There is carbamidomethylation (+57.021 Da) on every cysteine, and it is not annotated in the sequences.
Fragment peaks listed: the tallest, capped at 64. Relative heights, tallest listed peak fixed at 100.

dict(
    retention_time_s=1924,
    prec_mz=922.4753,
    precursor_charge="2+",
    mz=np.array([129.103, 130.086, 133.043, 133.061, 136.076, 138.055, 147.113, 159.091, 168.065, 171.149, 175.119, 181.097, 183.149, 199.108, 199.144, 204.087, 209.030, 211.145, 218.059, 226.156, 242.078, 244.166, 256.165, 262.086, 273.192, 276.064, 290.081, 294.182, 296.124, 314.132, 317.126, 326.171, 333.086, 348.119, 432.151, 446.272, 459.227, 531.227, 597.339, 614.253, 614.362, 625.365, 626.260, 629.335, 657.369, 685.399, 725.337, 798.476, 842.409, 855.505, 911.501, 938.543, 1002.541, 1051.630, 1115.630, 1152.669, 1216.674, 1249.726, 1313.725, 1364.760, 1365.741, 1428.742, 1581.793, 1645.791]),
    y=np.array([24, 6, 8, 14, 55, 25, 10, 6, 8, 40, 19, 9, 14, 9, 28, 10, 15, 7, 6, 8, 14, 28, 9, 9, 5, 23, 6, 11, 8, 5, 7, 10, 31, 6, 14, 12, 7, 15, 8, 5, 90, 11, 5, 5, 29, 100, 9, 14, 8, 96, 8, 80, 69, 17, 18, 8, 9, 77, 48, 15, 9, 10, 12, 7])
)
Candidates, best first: {"VVGCDPTIM[+15.9949]GIAPASAIR": "99%"}
Chemical formula: C78H134N22O25S2
Monoisotopic mass: 1842.9332 Da
Bonds covered: 13 of 17
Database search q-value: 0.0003
Protein match: Acetyl-CoA C-acetyltransferase (M513_10372, A0A085NEL3)
Protein positions: 283-300
Species: Trichuris suis
Neutral mass: 1842.936 Da
Order taken from the database: P13-A14, S15-I17
Fragment assignments: y1 175.119 | y4 446.272 | y6 614.362 | y7 685.399 | y8 798.476 | y9 855.505 | y10 1002.541 | y11 1115.630 | y12 1216.674 | y13 1313.725 | y13^2+ 657.369 | y14 1428.742 | y16 1645.791 | b2 199.144 | b3 256.165 | b5 531.227 | b8 842.409 | y6-NH3 597.339 | y10-CH4SO 938.543 | y11-CH4SO 1051.630 | y12-CH4SO 1152.669 | y13-CH4SO 1249.726 | y13-CH4SO^2+ 625.365 | y14-CH4SO 1364.760 | a2 171.149 | int(PT-H2O) 181.097 | int(PT) 199.108 | int(GC) 218.059 | int(CD) 276.064 | int(DPT-H2O) 296.124 | int(DPT) 314.132 | int(VGC) 317.126 | int(GCD) 333.086 | int(VGCD) 432.151 | int(PTIM[+15.9949]) 459.227 | int(PTIM[+15.9949]GI) 629.335 | imm(C(cam)) 133.043

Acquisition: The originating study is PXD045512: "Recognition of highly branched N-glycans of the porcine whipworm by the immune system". The sample was prepared from Trichuris suis. The study characterises N-glycans of the porcine whipworm Trichuris suis and tests their recognition by lectins, C-reactive protein and infected pig sera using a natural glycan microarray. The deposited LC-MS/MS run is a proteomic identification of a selected SDS-PAGE gel band from worm material. Digestion: trypsin. Acquisition instrument: Q Exactive.